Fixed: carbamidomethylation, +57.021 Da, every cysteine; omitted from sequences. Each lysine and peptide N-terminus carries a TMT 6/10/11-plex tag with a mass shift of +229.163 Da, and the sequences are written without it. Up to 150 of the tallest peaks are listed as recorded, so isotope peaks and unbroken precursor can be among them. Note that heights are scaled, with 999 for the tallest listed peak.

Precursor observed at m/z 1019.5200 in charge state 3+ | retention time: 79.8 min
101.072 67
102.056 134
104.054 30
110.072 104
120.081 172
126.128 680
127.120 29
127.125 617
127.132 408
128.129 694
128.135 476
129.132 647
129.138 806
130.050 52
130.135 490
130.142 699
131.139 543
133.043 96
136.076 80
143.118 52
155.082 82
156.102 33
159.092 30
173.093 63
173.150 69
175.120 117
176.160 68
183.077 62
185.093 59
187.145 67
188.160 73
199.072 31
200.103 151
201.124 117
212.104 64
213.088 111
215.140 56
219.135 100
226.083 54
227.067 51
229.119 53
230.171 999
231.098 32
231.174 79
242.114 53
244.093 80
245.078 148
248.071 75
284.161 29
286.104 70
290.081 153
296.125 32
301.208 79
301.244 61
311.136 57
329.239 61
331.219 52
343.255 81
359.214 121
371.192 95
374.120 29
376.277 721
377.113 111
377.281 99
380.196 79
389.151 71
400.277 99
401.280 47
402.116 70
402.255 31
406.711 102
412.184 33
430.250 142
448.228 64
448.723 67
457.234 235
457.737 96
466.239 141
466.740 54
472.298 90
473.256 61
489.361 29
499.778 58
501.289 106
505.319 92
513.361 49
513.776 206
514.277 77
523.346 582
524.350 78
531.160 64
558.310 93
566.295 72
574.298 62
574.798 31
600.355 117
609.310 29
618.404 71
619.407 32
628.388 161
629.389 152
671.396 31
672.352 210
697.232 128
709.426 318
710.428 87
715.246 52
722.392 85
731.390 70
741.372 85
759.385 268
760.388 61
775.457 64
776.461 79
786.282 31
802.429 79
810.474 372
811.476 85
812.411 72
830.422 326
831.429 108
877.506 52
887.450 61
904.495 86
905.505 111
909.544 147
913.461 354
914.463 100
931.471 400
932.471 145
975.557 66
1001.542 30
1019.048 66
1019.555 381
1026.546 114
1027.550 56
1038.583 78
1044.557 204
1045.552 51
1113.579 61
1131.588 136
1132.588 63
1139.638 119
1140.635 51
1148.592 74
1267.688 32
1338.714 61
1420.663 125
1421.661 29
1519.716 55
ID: AEAGNSATLSCEVAQAQTEVTWFK
ID confidence: 0.99
Mods: only the fixed ones; Calculated monoisotopic mass: 3055.5326 Da; Protein match: Obscurin (Obscn, A2AAJ9); Taxon: Mus musculus; Neutral mass: 3055.538 Da; Order not shown by the fragments: C11-E12, V13-A16
Assigned peaks: [(101.072, "Imm-Q"), (102.056, "Imm-E"), (120.081, "Imm-F"), (126.128, "reporter ion"), (127.120, "reporter ion"), (127.125, "reporter ion"), (127.132, "reporter ion"), (128.129, "reporter ion"), (128.135, "reporter ion"), (129.132, "reporter ion"), (129.138, "reporter ion"), (130.135, "reporter ion"), (130.142, "reporter ion"), (131.139, "reporter ion"), (133.043, "Imm-C(cam)"), (155.082, "int(AT-H2O)"), (159.092, "Imm-W"), (173.093, "int(AT)"), (187.145, "int(TL-CO)"), (200.103, "int(AQ)"), (201.124, "int(LS)"), (213.088, "int(TE-H2O)"), (215.140, "int(TL)"), (229.119, "int(EV)"), (230.171, "cleaved tag"), (231.098, "int(TE)"), (231.174, "cleaved tag isotope"), (248.071, "int(SC)"), (290.081, "int(CE)"), (301.208, "b1"), (376.277, "y1"), (377.113, "int(SCE)"), (377.281, "y1 isotope"), (389.151, "int(CEV)"), (402.255, "a2"), (430.250, "b2"), (501.289, "b3"), (523.346, "y2"), (524.350, "y2 isotope"), (558.310, "b4"), (672.352, "b5"), (709.426, "y3"), (710.428, "y3 isotope"), (731.390, "a6"), (741.372, "b6-H2O"), (759.385, "b6"), (760.388, "b6 isotope"), (802.429, "a7"), (810.474, "y4"), (811.476, "y4 isotope"), (812.411, "b7-H2O"), (830.422, "b7"), (831.429, "b7 isotope"), (909.544, "y5"), (913.461, "b8-H2O"), (914.463, "b8-H2O isotope"), (931.471, "b8"), (932.471, "b8 isotope"), (1026.546, "b9-H2O"), (1027.550, "b9-H2O isotope"), (1038.583, "y6"), (1044.557, "b9"), (1045.552, "b9 isotope"), (1113.579, "b10-H2O"), (1131.588, "b10"), (1132.588, "b10 isotope"), (1139.638, "y7"), (1140.635, "y7 isotope"), (1267.688, "y8"), (1420.663, "b12"), (1421.661, "b12 isotope")]
Probable second peptide in the scan: ELQAFENIEDEIK, 2+, precursor 1018.56. Ions: b2 472.298, y2 489.361, b3 600.355, y3 618.404, b4 671.396, y6 975.557

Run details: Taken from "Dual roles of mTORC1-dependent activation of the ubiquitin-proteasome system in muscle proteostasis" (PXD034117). Organism of origin: Mus musculus. The sample: material: skeletal muscle. For digestion, trypsin was used. The measurements were made on Q Exactive HF.